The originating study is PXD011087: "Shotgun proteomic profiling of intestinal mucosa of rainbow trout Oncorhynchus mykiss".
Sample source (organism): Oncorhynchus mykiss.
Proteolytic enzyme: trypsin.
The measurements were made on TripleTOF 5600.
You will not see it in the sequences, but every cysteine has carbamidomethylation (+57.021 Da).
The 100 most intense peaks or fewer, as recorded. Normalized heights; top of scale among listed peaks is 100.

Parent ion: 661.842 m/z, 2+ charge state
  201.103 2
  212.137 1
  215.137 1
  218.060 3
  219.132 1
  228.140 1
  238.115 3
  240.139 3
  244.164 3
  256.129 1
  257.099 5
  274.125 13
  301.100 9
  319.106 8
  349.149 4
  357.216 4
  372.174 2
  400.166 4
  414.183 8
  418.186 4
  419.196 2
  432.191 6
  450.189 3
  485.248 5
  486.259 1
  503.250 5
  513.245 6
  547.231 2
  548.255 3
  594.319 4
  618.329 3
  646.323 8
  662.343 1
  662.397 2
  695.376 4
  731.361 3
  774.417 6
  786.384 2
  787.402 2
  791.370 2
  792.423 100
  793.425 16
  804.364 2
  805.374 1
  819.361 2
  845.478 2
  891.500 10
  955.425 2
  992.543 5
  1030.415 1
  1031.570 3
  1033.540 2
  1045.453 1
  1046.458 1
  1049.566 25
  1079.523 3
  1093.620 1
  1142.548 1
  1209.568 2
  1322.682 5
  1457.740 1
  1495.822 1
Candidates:
#1 LCGTVPTGYQVK (secure)
Molecular formula: C58H95N15O18S
Calculated mass: 1321.6700 Da
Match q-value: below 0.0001
Matched peaks: 594.319: y5; 695.376: y6; 792.423: y7; 891.500: y8; 992.543: y9; 1049.566: y10; 274.125: b2; 432.191: b4; 786.384: b8; 357.216: y3-NH3; 774.417: y7-H2O; 1031.570: y10-H2O; 414.183: b4-H2O; 513.245: b5-H2O; 1322.682: parent; 218.060: CG internal; 256.129: PTG internal; 301.100: CGT-H2O internal; 319.106: CGT internal; 349.149: GYQ internal; 419.196: PTGY internal; 646.323: PTGYQV internal; 793.425: y7 isotope